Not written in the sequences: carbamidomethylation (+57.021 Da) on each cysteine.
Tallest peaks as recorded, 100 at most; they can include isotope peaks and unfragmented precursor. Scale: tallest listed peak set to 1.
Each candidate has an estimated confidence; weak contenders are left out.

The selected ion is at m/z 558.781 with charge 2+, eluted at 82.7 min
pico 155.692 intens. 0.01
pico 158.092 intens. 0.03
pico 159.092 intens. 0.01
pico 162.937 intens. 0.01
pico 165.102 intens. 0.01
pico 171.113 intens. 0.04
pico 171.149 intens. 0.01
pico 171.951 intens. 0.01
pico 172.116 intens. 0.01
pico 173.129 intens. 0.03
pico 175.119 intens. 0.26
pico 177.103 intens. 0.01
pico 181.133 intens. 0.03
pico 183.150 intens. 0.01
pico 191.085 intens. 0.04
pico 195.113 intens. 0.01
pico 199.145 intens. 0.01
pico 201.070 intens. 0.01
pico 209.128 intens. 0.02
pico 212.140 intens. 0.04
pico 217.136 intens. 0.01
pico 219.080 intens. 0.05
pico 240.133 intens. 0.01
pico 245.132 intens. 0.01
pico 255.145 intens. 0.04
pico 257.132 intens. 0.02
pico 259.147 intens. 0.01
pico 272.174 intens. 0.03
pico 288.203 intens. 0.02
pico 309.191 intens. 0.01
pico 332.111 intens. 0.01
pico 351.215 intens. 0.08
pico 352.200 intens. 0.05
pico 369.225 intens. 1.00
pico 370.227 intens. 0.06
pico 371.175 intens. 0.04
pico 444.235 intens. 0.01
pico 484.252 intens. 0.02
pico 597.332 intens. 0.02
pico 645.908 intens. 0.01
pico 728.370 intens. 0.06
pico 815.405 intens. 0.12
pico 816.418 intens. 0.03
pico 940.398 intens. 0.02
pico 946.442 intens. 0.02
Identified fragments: y3 at 369.225, y1 at 175.119, y7 at 815.405, y3-18 at 351.215, y6 at 728.370, y3+i at 370.227, y3-17 at 352.200, int(MS) at 219.080, b4-18 at 371.175, b2 at 171.113, int(MS-28) at 191.085, y2-17 at 255.145, y1-17 at 158.092, y2 at 272.174, y8 at 946.442, y5 at 597.332, y4 at 484.252, int(MS-18) at 201.070, int(LM) at 245.132, int(LM-28) at 217.136, int(PP) at 195.113, b2+i at 172.116
Call: GLMSMIDPPR (99%)
Molecular formula: C47H81N13O14S2
Calculated monoisotopic mass: 1115.5467 Da
Cleavages seen: 8 of 9
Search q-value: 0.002
Termini: one end was not made by the enzyme
Residues whose order the peaks leave open: G1-L2

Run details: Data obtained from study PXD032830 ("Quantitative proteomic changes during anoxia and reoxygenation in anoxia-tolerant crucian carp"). Conditions of this sample: organism: Carassius carassius. Proteins were digested with trypsin. Source instrument: Q Exactive.